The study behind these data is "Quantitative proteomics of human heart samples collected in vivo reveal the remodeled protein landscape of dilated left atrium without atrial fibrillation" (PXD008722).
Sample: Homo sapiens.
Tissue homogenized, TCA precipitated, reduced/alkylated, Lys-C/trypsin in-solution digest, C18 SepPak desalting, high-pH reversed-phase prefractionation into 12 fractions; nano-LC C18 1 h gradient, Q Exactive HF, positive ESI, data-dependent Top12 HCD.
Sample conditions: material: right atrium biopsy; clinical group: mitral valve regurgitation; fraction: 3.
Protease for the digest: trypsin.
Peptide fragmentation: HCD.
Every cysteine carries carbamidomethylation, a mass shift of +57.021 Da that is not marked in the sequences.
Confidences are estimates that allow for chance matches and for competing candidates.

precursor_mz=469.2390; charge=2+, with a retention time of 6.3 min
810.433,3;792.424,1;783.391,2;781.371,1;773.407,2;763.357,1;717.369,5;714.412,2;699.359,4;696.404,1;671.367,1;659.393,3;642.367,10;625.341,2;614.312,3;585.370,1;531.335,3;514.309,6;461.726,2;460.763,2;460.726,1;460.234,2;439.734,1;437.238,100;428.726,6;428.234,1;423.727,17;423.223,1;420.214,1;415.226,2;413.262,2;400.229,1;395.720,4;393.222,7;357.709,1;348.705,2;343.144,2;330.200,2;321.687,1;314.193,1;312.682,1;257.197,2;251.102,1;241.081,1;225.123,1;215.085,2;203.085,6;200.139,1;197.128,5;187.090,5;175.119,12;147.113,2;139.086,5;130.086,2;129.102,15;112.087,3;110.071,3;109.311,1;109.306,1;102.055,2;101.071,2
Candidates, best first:
* M[Oxidation]MQTVRR	secure, 99%
Chemical formula: C36H68N14O11S2
Mass error: +0.1 ppm
From protein: Pyruvate dehydrogenase E1 component subunit alpha, somatic form, mitochondrial (PDHA1, P08559)
Protein positions: 67-73
Organism: Homo sapiens
Residues the ladder does not order: T4-R6
Identified fragments: precursor-CH4SO++ 437.238 | y1 175.119 | y5-NH3 642.367 | y4-NH3 514.309 | b6-CH4SO 699.359 | y6++ 395.720 | y5 659.393 | imm(R-NH3) 112.087 | y4 531.335 | y6-NH3 773.407 | imm(Q) 101.071 | b2-CH4SO 215.085 | y5++ 330.200 | y3-NH3 413.262 | b3-CH4SO 343.144 | precursor-H2O++ 460.234 | y5-NH3++ 321.687 | precursor-NH3++ 460.726 | y2-NH3 314.193 | b6 763.357